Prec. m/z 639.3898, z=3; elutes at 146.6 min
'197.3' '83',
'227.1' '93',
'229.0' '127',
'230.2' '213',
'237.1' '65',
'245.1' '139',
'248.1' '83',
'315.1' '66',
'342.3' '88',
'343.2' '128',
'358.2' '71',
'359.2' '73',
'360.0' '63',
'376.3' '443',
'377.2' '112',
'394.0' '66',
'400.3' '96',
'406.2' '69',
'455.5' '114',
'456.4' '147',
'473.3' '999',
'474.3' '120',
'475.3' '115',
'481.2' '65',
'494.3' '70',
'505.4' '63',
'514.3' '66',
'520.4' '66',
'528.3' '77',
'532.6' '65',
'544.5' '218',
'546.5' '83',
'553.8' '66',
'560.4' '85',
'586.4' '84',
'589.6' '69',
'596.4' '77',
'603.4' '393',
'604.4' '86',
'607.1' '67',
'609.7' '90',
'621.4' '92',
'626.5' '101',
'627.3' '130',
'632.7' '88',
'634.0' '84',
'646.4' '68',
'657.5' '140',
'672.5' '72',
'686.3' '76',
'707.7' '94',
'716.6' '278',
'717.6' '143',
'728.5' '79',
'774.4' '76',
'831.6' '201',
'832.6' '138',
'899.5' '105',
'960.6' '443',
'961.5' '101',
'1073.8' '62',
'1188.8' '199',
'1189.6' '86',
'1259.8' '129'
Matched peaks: 376.3 (y1); 473.3 (y2); 237.1 (y2^2); 544.5 (y3); 728.5 (y5); 343.2 (b1); 456.4 (b2); 603.4 (b3); 716.6 (b4); 831.6 (b5); 960.6 (b6); 481.2 (b6^2); 1073.8 (b7); 1188.8 (b8); 1259.8 (b9); 455.5 (y2-H2O); 528.3 (b7-H2O^2); 621.4 (b9-H2O^2); 657.5 (y4 or y10^2); 377.2 (y1+i); 474.3 (y2+i); 604.4 (b3+i); 717.6 (b4+i); 832.6 (b5+i); 961.5 (b6+i); 1189.6 (b8+i)
Candidate peptides: {"[+229.1629]-IIFIDELDAIAPK[+229.1629]": "99%"}
Precursor error: +2.1 ppm; Matched intensity: 61%; Bond coverage: 12 of 12; Organism: Homo sapiens; Residues the ladder does not order: none

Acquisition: The analysed material came from Homo sapiens. Cleaved with trypsin. Data were collected with HCD fragmentation on Orbitrap Fusion. The fragment scans are low resolution (about ±0.5 m/z).